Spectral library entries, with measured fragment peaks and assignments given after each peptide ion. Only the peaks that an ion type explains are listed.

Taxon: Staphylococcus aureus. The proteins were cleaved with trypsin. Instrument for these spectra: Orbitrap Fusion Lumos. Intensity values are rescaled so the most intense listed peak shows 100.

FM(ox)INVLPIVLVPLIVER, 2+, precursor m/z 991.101
175.118 2% = y1
211.143 2% = internal-LP
228.133 1% = internal-IN
295.111 6% = b2
310.211 1% = internal-VLP
327.203 3% = internal-INV
408.195 3% = b3
423.298 2% = internal-VLPI
474.238 1% = internal-M(ox)INV
522.235 3% = b4
522.366 1% = internal-PIVLV
557.311 2% = b5-CH4SO
593.313 2% = a5
621.306 5% = b5
709.421 2% = y6-NH3
726.451 6% = y6
734.391 1% = b6
825.517 1% = y7
938.602 3% = y8
1037.670 3% = y9
1150.760 2% = y10
1247.808 100% = y11
1360.891 21% = y12
1573.995 3% = y14
1687.079 2% = y15
Reliability: very strong

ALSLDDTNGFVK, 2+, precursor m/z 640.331
129.102 1% = y1-H2O
130.086 1% = y1-NH3
147.113 3% = y1
157.133 45% = a2
173.128 20% = internal-LS-CO
183.112 1% = internal-LS-H2O
185.128 23% = b2
201.123 9% = internal-LS
229.119 2% = internal-LD
246.181 4% = y2
254.150 12% = b3-H2O
272.161 12% = b3
316.151 2% = internal-SLD
319.140 2% = internal-NGF
332.110 1% = internal-DDT
367.237 1% = b4-H2O
388.146 1% = internal-DTNG
393.250 3% = y3
450.272 10% = y4
547.286 1% = y5-NH3
564.315 8% = y5
665.362 19% = y6
780.388 26% = y7
877.405 4% = y8-H2O
878.396 6% = y8-NH3
895.414 86% = y8
991.479 1% = y9-NH3
1008.497 30% = y9
1077.516 5% = y10-H2O
1095.529 100% = y10
Reliability: very strong

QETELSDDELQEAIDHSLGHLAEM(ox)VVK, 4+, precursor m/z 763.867
110.071 6% = imm(H)
147.112 6% = y1
203.066 6% = internal-SD
203.102 7% = internal-ET-CO
213.086 13% = internal-ET-H2O
230.113 14% = a2
231.097 20% = internal-ET
240.097 6% = b2-H2O
241.082 10% = b2-NH3
245.076 7% = internal-DE
246.181 6% = y2
258.108 16% = b2
318.094 9% = internal-SDD
342.129 12% = b3-NH3
360.103 8% = internal-DDE
447.135 10% = internal-SDDE
470.188 9% = b4-H2O
471.173 14% = b4-NH3
488.197 7% = b4
583.273 11% = b5-H2O
628.362 6% = y6-CH4SO
692.365 11% = y6
805.450 13% = y7
900.362 19% = b8-H2O
918.377 10% = b8
935.532 8% = y9-CH4SO
999.531 13% = y9
1029.402 57% = b9-H2O
1047.422 17% = b9
1112.606 7% = y10
1142.488 14% = b10-H2O
1199.640 15% = y11
1318.689 8% = y12-H2O
1336.710 38% = y12
1451.720 31% = y13
1500.808 7% = y14-CH4SO
1564.816 23% = y14
1571.852 22% = y15-CH4SO
1635.842 69% = y15
1700.895 34% = y16-CH4SO
1746.883 25% = y16-H2O
1764.892 73% = y16
1874.941 15% = y17-H2O
1875.931 100% = y17-NH3
1892.946 63% = y17
2006.027 46% = y18
2452.161 35% = y22
Reliability: very strong